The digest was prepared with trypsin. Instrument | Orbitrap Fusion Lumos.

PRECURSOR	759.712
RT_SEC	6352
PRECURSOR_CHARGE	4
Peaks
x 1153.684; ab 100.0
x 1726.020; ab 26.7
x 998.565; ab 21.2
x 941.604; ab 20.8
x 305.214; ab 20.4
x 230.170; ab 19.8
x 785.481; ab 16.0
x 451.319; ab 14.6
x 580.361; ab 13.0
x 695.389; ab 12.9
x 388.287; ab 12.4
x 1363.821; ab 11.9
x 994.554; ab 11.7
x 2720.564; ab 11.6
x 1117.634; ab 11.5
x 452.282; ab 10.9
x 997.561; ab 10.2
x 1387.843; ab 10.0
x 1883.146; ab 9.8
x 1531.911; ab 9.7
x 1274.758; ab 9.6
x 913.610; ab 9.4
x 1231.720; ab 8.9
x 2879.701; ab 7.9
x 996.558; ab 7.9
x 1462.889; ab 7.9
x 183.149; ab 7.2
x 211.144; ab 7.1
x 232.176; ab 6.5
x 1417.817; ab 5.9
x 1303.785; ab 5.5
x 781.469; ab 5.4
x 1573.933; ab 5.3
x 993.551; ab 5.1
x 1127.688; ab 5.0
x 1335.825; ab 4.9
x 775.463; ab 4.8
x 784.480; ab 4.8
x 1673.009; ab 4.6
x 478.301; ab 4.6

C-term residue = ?
Lysine, symbol K.

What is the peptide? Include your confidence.
[+304.2071]-FGK[+304.2071]PDPIVSVIFK[+304.2071]DEK[+304.2071]
P(correct): 99%

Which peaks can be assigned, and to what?
ion	m/z
y1	451.319
y2	580.361
y3	695.389
y4	1127.688
y5	1274.758
y6	1387.843
y8	1573.933
y9	1673.009
y11	1883.146
b1	452.282
b3	941.604
b5	1153.684
b7	1363.821
b8	1462.889
b9(2+)	775.463
b9-H2O	1531.911
a3	913.610
a7	1335.825
int(PI-CO)	183.149
int(PI)	211.144
tag ion	305.214

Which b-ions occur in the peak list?
b1, b3, b5, b7, b8 and b9.

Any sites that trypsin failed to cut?
The peptide has 1, after K13.

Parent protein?
Myoferlin (Myof, Q69ZN7), residues 17 to 32.